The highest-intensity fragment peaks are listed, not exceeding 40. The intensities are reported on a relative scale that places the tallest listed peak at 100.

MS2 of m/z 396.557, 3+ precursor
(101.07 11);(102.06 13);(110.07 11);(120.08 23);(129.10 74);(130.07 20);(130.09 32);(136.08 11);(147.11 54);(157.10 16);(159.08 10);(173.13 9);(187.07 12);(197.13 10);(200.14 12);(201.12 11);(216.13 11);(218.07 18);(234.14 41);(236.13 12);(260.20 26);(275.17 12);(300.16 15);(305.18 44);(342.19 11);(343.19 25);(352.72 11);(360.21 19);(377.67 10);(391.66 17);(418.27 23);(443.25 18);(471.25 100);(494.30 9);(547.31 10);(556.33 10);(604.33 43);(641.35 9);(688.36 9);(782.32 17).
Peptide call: RWQIGEIASK (99%)
Mods: none; Elemental formula: C53H86N16O15; Calculated monoisotopic mass: 1186.6459 Da; Explained intensity: 67%; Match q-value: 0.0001; Protein: Protein SCAI (Scai, Q8C8N2); Position in protein: 120-129; Organism: Mus musculus; Order not shown by the fragments: R1-W2
Ion assignments:
y1	147.11
y2	234.14
y3	305.18
y4	418.27
y5	547.31
y6	604.33
b2	343.19
b3	471.25
b3++	236.13
b5	641.35
y1-H2O	129.10
y1-NH3	130.09
y2-H2O	216.13
y4-NH3++	201.12
a3	443.25
int AS	159.08
int GE	187.07
int IGE	300.16
Imm-Q	101.07
Imm-E	102.06

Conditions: The sample was sourced from Mus musculus. Sample conditions: strain: C57BL/10J; extract: SDS lysate, MED FASP LysC and trypsin digest. Digestion enzyme: trypsin. Fragment spectra were generated by HCD and measured on Q Exactive HF.